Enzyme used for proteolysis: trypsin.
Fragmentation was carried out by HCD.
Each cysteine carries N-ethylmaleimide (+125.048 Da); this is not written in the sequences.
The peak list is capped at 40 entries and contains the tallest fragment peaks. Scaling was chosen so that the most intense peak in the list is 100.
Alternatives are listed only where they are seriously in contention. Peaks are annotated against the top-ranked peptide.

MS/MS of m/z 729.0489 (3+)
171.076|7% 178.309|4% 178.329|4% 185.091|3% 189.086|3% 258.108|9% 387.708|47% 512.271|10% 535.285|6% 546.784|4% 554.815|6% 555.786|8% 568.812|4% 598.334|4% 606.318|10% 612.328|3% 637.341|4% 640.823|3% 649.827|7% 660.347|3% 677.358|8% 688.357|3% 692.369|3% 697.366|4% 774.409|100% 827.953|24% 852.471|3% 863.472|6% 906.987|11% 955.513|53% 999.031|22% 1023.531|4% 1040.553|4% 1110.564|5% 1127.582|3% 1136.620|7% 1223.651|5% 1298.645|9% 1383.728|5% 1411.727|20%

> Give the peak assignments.
535.285 → y5
606.318 → y6 +A
677.358 → y7 +A
774.409 → y8 +P
387.708 → y8^2
827.953 → y16^2
863.472 → y17^2 +A
906.987 → y18^2 +S
955.513 → y19^2 +P
637.341 → y19^3
999.031 → y20^2 +S
189.086 → b2 +ST
1127.582 → b11
1298.645 → b13 +NG
649.827 → b13^2
1411.727 → b14 +L
1040.553 → y11-18
1383.728 → y14-18
692.369 → y14-18^2
171.076 → b2-18
258.108 → b3-18
1110.564 → b11-17
555.786 → b11-17^2
640.823 → b13-18^2
697.366 → b14-18^2
185.091 → internal SP

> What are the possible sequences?
STSPSAPRPFVNGLPAATTASR
Est. probability: 0.99